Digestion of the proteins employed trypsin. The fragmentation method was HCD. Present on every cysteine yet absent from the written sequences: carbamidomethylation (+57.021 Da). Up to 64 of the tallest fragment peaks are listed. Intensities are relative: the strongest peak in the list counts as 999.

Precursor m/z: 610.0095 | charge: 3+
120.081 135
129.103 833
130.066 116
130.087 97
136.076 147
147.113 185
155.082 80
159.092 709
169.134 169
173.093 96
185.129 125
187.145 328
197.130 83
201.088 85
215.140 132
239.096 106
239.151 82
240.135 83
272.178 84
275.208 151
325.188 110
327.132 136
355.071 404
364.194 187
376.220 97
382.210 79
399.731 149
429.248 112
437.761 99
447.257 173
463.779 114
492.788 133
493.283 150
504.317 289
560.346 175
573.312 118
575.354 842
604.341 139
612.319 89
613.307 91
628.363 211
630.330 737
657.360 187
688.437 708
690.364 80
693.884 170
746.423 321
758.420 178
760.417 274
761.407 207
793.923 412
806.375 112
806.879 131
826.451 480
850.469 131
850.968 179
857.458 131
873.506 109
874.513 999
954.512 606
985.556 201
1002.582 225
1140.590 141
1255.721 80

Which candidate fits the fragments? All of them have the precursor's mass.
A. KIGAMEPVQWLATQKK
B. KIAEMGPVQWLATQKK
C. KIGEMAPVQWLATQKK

Answer: B
Count the b and y ions that match: 15 for A, 19 for B and 15 for C.

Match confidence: confident, 99%
Peaks accounted for: 129.103 [y1-H2O], 130.087 [y1-NH3], 147.113 [y1], 155.082 [internal GP], 159.092 [Imm-W], 169.134 [internal PV-CO], 173.093 [internal AT], 185.129 [internal IA], 197.130 [internal PV], 201.088 [internal AE], 275.208 [y2], 325.188 [internal PVQ], 364.194 [b7²⁺], 382.210 [internal GPVQ], 429.248 [y7-NH3²⁺], 437.761 [y7²⁺], 492.788 [y8-H2O²⁺], 493.283 [y8-NH3²⁺], 504.317 [y4], 573.312 [b5], 575.354 [y5], 604.341 [p-NH3³⁺], 612.319 [b6-H2O], 613.307 [b6-NH3], 628.363 [y11²⁺], 630.330 [b6], 688.437 [y6], 693.884 [y12²⁺], 793.923 [y14²⁺], 826.451 [b8], 850.469 [y15²⁺], 850.968 [y15²⁺ isotope], 874.513 [y7], 954.512 [b9], 985.556 [y8-NH3], 1002.582 [y8], 1140.590 [b10], 1255.721 [y11]